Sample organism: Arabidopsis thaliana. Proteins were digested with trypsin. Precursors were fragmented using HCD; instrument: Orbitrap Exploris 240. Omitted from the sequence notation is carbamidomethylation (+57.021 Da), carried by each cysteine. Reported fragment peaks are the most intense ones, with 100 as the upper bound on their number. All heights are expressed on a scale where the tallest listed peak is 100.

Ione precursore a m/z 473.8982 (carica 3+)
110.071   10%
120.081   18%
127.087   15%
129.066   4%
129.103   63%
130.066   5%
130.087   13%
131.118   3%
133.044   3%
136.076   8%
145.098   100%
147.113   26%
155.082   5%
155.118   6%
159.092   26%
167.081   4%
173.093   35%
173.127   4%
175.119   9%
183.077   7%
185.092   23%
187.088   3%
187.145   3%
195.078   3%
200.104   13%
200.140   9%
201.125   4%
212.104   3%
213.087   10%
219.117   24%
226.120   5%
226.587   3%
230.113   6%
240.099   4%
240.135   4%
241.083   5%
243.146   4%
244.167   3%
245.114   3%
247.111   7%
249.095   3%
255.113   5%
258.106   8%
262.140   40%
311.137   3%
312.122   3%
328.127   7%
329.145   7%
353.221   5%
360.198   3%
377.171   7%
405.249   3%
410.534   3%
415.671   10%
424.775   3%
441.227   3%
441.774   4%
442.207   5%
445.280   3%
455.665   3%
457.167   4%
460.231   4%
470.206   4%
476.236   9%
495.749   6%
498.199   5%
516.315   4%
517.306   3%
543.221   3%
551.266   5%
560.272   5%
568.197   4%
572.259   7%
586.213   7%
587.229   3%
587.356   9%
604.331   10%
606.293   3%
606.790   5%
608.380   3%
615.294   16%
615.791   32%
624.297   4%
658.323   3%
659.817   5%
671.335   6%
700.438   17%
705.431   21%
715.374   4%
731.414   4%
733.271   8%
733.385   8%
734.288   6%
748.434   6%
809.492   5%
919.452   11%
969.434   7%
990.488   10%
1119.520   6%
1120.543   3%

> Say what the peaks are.
147.113 [y1+], 262.140 [y2+], 377.171 [y3+], 476.236 [y4+], 604.331 [y5+], 919.452 [y7+], 460.231 [y7++], 990.488 [y8+], 495.749 [y8++], 560.272 [y9++], 624.297 [y10++], 659.817 [y11++], 173.093 [b2+], 129.103 [y1-H2O+], 130.087 [y1-NH3+], 245.114 [y2-NH3+], 551.266 [y9-H2O++], 615.294 [y10-H2O++], 615.791 [y10-NH3++], 155.082 [b2-H2O+], 145.098 [a2+], 200.104 [internal-AQ], 311.137 [internal-AQE-H2O], 329.145 [internal-AQE], 159.092 [imm(W)]

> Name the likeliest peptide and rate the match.
TAQEAWEKVDDK - 99%
Likely also present: M(ox)VIAAAGAVK/2 at m/z 473.77, with 247.111 [b2+], 360.198 [b3+], 445.280 [y5+], 516.315 [y6+], 587.356 [y7+], 700.438 [y8+]